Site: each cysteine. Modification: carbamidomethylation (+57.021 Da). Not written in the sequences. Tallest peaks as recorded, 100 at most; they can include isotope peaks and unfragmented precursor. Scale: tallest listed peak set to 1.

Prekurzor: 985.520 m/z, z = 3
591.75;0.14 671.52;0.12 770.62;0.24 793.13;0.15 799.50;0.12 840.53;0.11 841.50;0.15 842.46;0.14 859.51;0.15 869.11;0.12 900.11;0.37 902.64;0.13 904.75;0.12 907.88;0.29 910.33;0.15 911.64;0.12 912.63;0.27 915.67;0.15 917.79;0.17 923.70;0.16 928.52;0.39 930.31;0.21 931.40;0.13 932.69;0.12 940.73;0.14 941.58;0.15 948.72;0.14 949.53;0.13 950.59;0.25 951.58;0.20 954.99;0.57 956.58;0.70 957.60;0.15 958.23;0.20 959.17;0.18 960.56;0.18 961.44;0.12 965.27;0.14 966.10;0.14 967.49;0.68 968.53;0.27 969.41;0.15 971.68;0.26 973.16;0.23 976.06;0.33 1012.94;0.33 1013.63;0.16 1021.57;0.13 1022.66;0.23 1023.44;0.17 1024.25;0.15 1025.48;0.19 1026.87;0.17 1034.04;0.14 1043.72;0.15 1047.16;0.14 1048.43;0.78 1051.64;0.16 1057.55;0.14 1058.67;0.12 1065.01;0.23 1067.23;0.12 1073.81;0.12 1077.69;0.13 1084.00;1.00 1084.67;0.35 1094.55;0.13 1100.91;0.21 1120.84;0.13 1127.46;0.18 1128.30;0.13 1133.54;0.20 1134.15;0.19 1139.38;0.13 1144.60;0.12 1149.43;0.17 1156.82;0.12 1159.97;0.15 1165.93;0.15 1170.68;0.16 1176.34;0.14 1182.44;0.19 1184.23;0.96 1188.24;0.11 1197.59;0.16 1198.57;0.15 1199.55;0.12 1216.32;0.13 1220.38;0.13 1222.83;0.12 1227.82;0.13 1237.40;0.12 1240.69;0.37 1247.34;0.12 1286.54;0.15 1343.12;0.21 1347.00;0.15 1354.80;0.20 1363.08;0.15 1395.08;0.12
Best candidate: VFDLLTVAAIIDECVLCVHGGLSPDIK (99%)
Molecular formula: C132H216N32O40S2
Monoisotopic mass: 2953.5293 Da
Intensity explained: 30%
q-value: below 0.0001
Fragment annotation: [(1084.00, "y20 2+"), (1184.23, "y22 2+"), (1048.43, "y19 2+"), (956.58, "y17 2+"), (967.49, "b17 2+"), (900.11, "y16 2+"), (1240.69, "y23 2+"), (1012.94, "y18 2+"), (1022.66, "y10"), (1354.80, "y25 2+"), (841.50, "b8-H2O"), (1043.72, "b10"), (859.51, "b8"), (1156.82, "b11")]

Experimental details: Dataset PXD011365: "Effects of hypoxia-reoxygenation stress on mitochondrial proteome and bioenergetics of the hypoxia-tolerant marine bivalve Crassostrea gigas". The sample was taken from Magallana gigas. The sample: material: gill mitochondria; extract: phosphoprotein-enriched mitochondrial proteins. enzyme=trypsin. MS2 resolution: low (0.5 m/z tolerance).